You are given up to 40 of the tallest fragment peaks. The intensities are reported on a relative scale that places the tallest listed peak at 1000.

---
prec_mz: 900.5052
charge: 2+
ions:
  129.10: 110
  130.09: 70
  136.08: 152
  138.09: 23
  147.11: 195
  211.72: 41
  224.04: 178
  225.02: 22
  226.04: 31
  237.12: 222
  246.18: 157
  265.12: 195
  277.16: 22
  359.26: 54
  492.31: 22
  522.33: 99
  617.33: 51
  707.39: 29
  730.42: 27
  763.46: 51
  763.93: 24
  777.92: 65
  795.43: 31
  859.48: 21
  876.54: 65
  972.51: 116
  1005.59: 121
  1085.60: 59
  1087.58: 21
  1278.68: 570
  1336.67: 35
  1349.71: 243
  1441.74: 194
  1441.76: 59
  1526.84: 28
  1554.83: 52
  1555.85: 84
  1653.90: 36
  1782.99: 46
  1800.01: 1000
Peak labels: y1 = 147.11 | y2 = 246.18 | y3 = 359.26 | y4 = 522.33 | y7 = 795.43 | b4 = 492.31 | b7 = 763.46 | b8 = 876.54 | b9 = 1005.59 | b12 = 1278.68 | b13 = 1441.74 | b14 = 1554.83 | b14²⁺ = 777.92 | b15 = 1653.90 | y1-H2O = 129.10 | y1-NH3 = 130.09 | y14-H2O = 1526.84 | y14-H2O²⁺ = 763.93 | prec = 1800.01 | internal-YL = 277.16 | immonium Y = 136.08
Sequence: RVVHSALLETGDYLVK
Confidence: 0.99
Mods: none; Precursor error: +1.0 ppm; Bonds covered: 8 of 15; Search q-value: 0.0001; Protein match: Mannitol-1-phosphate 5-dehydrogenase (mtlD, P42957); Location: 243-258; Protein's organism: Bacillus subtilis; Neutral mass: 1798.996 Da

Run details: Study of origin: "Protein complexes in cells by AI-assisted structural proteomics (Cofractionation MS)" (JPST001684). The sample material stems from Bacillus subtilis subsp. subtilis str. 168. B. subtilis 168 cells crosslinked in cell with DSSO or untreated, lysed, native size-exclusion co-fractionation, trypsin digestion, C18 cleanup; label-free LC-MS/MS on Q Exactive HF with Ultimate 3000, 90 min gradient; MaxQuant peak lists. The enzyme used for digestion was trypsin.